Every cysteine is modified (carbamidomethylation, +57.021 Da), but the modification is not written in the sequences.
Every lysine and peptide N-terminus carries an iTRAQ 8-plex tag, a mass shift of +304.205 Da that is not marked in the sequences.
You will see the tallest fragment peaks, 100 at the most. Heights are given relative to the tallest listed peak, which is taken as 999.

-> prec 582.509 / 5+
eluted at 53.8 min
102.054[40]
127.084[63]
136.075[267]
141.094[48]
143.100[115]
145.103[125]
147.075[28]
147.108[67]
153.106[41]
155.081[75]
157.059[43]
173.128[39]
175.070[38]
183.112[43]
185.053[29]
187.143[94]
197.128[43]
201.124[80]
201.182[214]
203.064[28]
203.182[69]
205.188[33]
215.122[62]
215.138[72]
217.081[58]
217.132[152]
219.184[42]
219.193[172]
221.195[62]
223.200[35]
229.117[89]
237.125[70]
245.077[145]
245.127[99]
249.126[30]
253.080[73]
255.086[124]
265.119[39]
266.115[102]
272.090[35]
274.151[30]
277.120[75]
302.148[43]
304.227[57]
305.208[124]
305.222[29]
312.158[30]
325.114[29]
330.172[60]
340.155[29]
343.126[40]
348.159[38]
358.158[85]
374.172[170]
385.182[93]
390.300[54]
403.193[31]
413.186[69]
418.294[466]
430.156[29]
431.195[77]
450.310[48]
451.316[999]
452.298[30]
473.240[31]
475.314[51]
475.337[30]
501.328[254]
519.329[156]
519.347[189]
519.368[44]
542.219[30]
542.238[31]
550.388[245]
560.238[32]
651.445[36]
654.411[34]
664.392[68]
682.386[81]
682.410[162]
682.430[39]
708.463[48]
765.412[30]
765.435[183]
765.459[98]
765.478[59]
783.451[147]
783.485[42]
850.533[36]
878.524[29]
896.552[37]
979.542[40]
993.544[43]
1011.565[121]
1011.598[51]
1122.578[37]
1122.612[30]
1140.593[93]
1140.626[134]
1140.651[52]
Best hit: LTYTLDEIEGPFEVSSDGTVK 99%
Modified residues: only the fixed ones | Chemical formula: C116[13C]14H206N28[15N]2O44 | Cleavages seen: 11 of 20 | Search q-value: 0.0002
Peaks accounted for:
102.054 imm(E)
136.075 imm(Y)
155.081 int. GP
173.128 int. TV-CO
183.112 int. TV-H2O
197.128 int. TL-H2O
201.124 int. TV
215.138 int. TL
217.081 int. DE-CO
217.132 int. PF-CO
229.117 int. LD
237.125 int. TY-CO
245.077 int. DE
245.127 int. PF
249.126 int. FE-CO
265.119 int. TY
277.120 int. FE
374.172 int. PFE
390.300 a1
418.294 b1
431.195 int. EGPF
451.316 y1
473.240 int. PFEV
501.328 b2-H2O
519.347 b2
550.388 y2
651.445 y3
654.411 a3
664.392 b3-H2O
682.410 b3
708.463 y4
765.435 b4-H2O
783.451 b4
878.524 b5-H2O
896.552 b5
979.542 y7-H2O
993.544 b6-H2O
1011.565 b6
1122.612 b7-H2O
1140.593 b7

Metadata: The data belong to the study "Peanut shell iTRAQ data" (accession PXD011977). The sample comes from Arachis hypogaea. Recorded for this sample: run type: fraction series; material: shell; extract: high-pH reversed-phase peptide fraction; itraq channels: mixed treatment conditions. Proteins were digested with trypsin. The data come from TripleTOF 5600.